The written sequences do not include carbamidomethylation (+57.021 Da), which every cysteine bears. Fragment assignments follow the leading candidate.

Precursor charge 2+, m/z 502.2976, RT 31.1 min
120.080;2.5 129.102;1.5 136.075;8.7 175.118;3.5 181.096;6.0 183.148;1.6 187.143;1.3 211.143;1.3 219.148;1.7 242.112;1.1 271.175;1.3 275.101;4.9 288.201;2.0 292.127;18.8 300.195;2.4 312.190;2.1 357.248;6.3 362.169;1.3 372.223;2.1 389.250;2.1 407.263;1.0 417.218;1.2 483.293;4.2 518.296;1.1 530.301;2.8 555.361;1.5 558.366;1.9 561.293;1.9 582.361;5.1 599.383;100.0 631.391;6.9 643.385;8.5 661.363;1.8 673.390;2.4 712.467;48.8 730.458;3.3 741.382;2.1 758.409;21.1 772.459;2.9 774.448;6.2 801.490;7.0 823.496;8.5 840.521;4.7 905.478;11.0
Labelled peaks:
- 175.118: y1
- 288.201: y2
- 389.250: y3
- 599.383: y5
- 300.195: y5++
- 712.467: y6
- 840.521: y7
- 292.127: b2
- 271.175: y2-NH3
- 372.223: y3-NH3
- 582.361: y5-NH3
- 823.496: y7-NH3
- 275.101: b2-NH3
- 183.148: internal IP-CO
- 211.143: internal IP
- 312.190: internal PIT
- 136.075: imm(Y)
Potential peptides:
1. YQIPITIR: very high, 99%
Modifications: none
Monoisotopic mass: 1002.5862 Da
Share of listed intensity explained: 66%
From protein: ACT domain-containing protein (PPAR00522_LOCUS12570, A0A7S0V0Y4)
Measured neutral mass: 1002.581 Da

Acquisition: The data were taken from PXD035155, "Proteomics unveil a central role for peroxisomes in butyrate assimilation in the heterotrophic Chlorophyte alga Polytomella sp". The biological source of the sample is Polytomella sp. SAG 198.80. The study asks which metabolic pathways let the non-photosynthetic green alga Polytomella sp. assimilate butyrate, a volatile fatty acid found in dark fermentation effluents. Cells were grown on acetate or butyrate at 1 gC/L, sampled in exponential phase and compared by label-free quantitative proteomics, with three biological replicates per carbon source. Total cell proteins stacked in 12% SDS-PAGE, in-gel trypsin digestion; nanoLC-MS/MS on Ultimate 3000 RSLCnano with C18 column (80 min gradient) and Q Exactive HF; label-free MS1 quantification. Digestion protease: trypsin. These spectra were measured on Q Exactive HF.